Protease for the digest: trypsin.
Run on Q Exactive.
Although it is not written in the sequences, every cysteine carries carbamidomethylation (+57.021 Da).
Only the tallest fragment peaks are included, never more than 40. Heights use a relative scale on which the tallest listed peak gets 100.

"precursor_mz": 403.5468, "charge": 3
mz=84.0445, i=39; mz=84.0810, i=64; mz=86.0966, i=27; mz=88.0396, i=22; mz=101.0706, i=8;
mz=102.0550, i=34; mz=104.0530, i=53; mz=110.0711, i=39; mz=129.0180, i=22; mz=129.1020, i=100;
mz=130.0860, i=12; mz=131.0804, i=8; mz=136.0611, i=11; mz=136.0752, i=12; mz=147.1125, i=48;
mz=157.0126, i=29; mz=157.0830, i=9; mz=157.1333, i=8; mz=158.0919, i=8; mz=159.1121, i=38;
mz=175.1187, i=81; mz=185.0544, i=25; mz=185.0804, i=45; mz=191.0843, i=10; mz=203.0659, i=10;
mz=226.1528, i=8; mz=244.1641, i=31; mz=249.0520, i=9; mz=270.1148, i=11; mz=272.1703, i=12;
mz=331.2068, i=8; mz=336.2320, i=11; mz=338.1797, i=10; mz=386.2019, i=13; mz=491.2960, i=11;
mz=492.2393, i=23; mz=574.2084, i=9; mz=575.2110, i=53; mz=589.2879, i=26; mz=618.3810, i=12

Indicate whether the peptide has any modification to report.
No modification to report.

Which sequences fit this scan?
* KPPPAEPTSER, 99%

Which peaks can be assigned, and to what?
84.0445: immonium E-18, 84.0810: immonium K-17, 102.0550: immonium E, 158.0919: y1-17, 175.1187: y1, 226.1528: b2, 491.2960: b5, 492.2393: y4, 589.2879: y5

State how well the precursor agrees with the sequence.
-0.9 ppm, based on a calculated m/z of 403.5472.

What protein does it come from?
Microtubule-associated protein tau (MAPT, P57786, Macaca mulatta), residues 193 to 203; it is shared, with other genes numbering 1.